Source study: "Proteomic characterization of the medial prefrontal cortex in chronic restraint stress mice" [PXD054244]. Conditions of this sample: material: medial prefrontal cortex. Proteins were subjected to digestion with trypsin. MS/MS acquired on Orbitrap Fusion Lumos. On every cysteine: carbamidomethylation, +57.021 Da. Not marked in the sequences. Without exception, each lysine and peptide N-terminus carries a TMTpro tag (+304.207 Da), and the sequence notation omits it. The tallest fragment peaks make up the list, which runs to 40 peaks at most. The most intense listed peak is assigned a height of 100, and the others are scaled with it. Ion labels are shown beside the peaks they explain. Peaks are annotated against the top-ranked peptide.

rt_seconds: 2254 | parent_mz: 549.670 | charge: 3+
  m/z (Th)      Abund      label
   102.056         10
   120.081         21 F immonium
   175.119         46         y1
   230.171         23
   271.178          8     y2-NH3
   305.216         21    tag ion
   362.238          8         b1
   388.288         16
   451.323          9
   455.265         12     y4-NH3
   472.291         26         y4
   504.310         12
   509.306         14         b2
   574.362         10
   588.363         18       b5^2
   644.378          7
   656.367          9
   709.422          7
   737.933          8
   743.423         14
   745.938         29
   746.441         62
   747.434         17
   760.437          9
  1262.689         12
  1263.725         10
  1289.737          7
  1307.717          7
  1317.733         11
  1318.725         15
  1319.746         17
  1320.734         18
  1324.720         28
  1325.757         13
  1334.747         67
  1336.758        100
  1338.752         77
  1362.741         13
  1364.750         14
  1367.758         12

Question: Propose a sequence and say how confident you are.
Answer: GFFSKPSLR
Probability: 0.99

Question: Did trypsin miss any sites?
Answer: No, none.

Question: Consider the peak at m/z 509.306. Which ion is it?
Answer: The signal at m/z 509.306 is annotated b2: the first 2 residues (GF), charge 1+.

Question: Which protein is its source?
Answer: Vacuolar protein sorting-associated protein 52 homolog (Vps52, Q8C754), residues 331 to 339.